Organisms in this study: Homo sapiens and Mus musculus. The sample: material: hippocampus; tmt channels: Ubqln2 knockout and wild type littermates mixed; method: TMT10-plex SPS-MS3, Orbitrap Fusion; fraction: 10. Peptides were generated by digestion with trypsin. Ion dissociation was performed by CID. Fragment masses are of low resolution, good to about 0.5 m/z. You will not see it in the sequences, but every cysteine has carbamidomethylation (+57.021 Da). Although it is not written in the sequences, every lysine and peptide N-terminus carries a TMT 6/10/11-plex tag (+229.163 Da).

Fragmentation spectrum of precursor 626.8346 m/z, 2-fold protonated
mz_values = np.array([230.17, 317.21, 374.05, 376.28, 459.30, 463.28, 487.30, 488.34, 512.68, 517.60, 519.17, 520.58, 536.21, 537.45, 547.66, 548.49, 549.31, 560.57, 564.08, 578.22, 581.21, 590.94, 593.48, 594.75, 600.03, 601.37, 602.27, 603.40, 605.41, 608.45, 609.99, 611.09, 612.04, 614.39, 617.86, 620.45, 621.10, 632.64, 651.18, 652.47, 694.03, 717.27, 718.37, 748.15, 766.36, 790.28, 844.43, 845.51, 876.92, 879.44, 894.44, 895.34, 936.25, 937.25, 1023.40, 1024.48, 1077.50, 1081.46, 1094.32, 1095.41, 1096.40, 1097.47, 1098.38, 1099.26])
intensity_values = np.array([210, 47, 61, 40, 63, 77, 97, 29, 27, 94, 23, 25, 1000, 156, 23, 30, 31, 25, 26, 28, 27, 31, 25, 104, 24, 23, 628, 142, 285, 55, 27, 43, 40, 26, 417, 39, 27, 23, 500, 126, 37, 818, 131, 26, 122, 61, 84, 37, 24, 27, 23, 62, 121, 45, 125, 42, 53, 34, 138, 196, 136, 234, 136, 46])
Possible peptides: {"SGIDDCK": "confident"}
Mods: only the fixed ones | Molecular formula: C46[13C]8H91N11[15N]2O18S | Calculated mass: 1251.6535 Da | Precursor mass error: +0.9 ppm | Bonds covered: 6 of 6 | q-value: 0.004 | Neutral mass: 1251.655 Da | Peptide ends: one end was not made by the enzyme | Order taken from the database: none
Peak assignments: {"y2": 536.21, "b5": 717.27, "b4": 602.27, "y3": 651.18, "prec-H2O²⁺": 617.86, "b4 13C": 603.40, "b5 13C": 718.37, "y4": 766.36, "y6": 936.25, "b3": 487.30, "a3": 459.30, "b2": 374.05, "b1": 317.21, "y6 13C": 937.25, "y1": 376.28, "b3 13C": 488.34, "y5": 879.44, "y2-NH3": 519.17}